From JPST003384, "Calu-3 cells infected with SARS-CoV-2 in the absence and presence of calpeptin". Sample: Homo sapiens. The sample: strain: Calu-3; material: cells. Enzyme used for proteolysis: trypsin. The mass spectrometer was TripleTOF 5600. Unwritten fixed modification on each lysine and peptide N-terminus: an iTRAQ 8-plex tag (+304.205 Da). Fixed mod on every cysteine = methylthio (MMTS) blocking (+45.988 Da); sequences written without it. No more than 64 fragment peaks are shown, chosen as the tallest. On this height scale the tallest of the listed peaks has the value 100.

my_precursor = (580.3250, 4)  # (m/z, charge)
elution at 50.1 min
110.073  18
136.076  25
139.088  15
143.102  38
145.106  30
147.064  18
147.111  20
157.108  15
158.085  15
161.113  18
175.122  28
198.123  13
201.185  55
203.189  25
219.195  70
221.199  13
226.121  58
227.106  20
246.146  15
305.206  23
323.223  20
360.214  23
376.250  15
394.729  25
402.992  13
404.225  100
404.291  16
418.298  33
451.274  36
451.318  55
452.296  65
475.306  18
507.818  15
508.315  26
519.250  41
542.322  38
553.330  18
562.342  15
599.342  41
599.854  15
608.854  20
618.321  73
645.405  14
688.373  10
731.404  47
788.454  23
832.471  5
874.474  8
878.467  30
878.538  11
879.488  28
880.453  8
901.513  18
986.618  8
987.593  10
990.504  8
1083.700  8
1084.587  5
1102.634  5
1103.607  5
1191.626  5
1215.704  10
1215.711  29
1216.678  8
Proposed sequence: RPTELLSNPQFIVDGATR (very high, 99%)
Modifications: only the fixed ones; Elemental formula: C95[13C]7H168N29[15N]O31; Precursor mass error: +0.5 ppm; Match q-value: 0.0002; From protein: Calpain-1 catalytic subunit (CAPN1, P07384); Protein's organism: Homo sapiens; Neutral mass: 2317.271 Da; Order taken from the database: R1-E4, S7-N8, P9-Q10, G15-T17
Marked peaks: 157.108 y1-H2O, 175.122 y1, 394.729 b4++, 404.225 y4, 451.274 b5++, 507.818 b6++, 519.250 y5, 542.322 b7-H2O++, 599.342 b8-H2O++, 618.321 y6, 731.404 y7, 788.454 b4, 878.467 y8, 1215.704 b8